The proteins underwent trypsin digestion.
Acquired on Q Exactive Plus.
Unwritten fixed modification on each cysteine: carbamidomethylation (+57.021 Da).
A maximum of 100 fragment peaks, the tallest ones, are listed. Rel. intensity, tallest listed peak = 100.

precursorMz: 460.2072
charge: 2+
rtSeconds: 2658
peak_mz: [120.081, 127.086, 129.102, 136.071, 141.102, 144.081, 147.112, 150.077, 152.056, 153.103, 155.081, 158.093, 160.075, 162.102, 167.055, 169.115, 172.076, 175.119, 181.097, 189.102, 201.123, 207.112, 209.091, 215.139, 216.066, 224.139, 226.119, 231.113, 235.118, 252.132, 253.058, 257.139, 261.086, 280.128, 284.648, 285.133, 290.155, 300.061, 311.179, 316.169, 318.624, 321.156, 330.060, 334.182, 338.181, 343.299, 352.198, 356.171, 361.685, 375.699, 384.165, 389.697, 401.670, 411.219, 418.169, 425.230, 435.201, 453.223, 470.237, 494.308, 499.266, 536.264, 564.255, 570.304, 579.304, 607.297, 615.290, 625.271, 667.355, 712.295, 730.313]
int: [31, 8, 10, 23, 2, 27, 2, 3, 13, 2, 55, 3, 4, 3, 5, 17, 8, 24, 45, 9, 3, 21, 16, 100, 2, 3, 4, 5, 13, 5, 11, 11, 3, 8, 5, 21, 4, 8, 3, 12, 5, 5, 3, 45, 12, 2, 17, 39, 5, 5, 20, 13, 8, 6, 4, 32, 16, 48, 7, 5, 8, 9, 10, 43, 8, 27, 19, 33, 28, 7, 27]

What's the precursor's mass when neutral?
918.400 Da, obtained as 2 × (m/z − 1.00728).

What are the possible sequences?
AT[+79.9663]PAFHPV
Estimated probability: 0.99
Could also be: none found

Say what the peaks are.
120.081 = Imm-F | 155.081 = b2-98 | 215.139 = y2 | 252.132 = b3-98 | 253.058 = b2 | 334.182 = y6(2+) | 352.198 = y3 | 356.171 = internal-AFH | 375.699 = y7-98(2+) | 401.670 = b7(2+) | 411.219 = p-98(2+) | 453.223 = internal-PAFH | 470.237 = b5-98 | 499.266 = y4 | 570.304 = y5 | 607.297 = b6-98 | 667.355 = y6